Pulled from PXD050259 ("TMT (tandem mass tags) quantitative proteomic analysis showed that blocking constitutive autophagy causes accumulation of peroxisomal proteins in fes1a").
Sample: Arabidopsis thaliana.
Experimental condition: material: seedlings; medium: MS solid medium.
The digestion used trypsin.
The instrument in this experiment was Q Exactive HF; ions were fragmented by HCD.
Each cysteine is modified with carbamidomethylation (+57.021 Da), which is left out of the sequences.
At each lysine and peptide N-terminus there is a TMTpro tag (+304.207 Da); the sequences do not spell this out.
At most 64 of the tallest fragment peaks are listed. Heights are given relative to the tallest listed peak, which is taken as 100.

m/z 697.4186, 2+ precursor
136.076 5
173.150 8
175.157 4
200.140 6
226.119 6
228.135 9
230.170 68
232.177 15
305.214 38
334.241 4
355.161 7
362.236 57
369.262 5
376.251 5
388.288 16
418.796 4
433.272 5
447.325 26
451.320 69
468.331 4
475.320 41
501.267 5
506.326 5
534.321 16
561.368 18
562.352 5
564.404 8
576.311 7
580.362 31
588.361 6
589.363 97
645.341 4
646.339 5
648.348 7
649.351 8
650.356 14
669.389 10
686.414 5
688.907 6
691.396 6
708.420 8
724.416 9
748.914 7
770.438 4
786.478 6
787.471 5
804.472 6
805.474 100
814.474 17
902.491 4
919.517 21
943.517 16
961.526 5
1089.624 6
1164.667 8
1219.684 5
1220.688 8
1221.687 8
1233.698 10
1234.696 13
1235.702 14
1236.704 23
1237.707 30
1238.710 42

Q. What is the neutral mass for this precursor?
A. Neutral mass: 1392.823 Da; formula: (m/z − 1.00728) × 2.

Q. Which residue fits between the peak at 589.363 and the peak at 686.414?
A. Gap 97.051: proline (P), residue mass 97.053.

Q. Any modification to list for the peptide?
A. No, none.

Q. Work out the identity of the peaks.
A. 451.320 is y1, 580.362 is y2, 708.420 is y3, 805.474 is y4, 919.517 is y5, 362.236 is b1, 475.320 is b2, 589.363 is b3, 686.414 is b4, 814.474 is b5, 943.517 is b6, 562.352 is y2-H2O, 691.396 is y3-NH3, 787.471 is y4-H2O, 902.491 is y5-NH3, 669.389 is b4-NH3, 334.241 is a1, 447.325 is a2, 561.368 is a3, 786.478 is a5, 688.907 is p-NH3^2, 200.140 is int(IN-CO), 226.119 is int(PQ), 228.135 is int(IN), 355.161 is int(PQE), 305.214 is cleaved tag

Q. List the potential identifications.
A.
1) GINPQEK: secure, 99%